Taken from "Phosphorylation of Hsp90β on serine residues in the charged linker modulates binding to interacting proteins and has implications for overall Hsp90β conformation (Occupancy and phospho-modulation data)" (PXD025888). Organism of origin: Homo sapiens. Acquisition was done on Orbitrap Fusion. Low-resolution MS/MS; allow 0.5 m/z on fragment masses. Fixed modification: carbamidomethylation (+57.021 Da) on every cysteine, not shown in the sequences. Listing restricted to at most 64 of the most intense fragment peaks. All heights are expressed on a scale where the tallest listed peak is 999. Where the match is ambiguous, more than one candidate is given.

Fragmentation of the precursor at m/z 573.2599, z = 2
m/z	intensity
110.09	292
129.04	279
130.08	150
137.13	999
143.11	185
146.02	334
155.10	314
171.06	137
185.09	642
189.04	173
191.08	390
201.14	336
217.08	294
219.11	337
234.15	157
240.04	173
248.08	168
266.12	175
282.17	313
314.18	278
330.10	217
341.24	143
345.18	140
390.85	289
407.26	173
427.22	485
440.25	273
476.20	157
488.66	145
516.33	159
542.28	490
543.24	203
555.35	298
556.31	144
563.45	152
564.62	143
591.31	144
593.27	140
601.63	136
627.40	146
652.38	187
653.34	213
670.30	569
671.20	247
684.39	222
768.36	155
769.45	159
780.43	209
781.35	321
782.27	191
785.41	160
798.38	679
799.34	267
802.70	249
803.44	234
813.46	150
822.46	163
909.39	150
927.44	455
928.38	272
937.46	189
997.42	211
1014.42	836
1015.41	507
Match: MSEQQDLER[Label:13C(6)15N(4)], almost certain, 99%
Monoisotopic mass: 1144.5058 Da | Precursor error: -0.5 ppm | Intensity explained: 46% | Protein's organism: Homo sapiens | Neutral mass: 1144.505 Da | Order not fixed by the main ion series: none
Peak identities:
* 185.09 = y1
* 191.08 = a2
* 201.14 = b2-H2O
* 219.11 = b2
* 314.18 = y2
* 330.10 = b3-H2O
* 427.22 = y3
* 476.20 = b4
* 542.28 = y4
* 543.24 = y4+i
* 653.34 = y5-NH3
* 670.30 = y5
* 671.20 = y5+i
* 798.38 = y6
* 799.34 = y6+i
* 909.39 = y7-H2O
* 927.44 = y7
* 928.38 = y7+i
* 997.42 = y8-NH3
* 1014.42 = y8
* 1015.41 = y8+i